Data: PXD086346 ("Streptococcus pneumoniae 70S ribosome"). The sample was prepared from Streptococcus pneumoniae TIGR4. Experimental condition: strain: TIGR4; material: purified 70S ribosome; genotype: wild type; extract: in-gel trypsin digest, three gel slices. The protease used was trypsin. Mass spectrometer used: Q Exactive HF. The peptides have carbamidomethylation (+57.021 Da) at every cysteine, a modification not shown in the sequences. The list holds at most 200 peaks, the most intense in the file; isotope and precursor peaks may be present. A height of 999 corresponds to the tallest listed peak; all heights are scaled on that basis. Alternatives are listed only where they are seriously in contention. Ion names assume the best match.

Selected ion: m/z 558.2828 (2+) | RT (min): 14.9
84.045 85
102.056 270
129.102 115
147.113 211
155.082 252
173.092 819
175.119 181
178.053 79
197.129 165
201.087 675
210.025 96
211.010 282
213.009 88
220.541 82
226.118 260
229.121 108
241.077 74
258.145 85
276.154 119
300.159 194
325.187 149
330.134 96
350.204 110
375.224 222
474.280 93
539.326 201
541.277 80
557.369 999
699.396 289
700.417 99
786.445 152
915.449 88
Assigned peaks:
  147.113 y1
  276.154 y2
  375.224 y3
  699.396 y6
  350.204 y6 2+
  786.445 y7
  201.087 b2
  330.134 b3
  129.102 y1-H2O
  258.145 y2-H2O
  173.092 a2
  226.118 internal-PQ
  325.187 internal-PQV
  84.045 imm. E-H2O
  102.056 imm. E
First choice: AEESPQVVEK, probability 99%
Modified residues: none
Monoisotopic mass: 1114.5506 Da
Explained intensity: 54%
Backbone bonds with an ion: 6 of 9
From protein: Pneumococcal surface protein A (pspA, A0A0H2UMZ8)
Taxon: Streptococcus pneumoniae
Precursor neutral mass: 1114.551 Da
Stretches of unproven order: A1-E2, P5-V7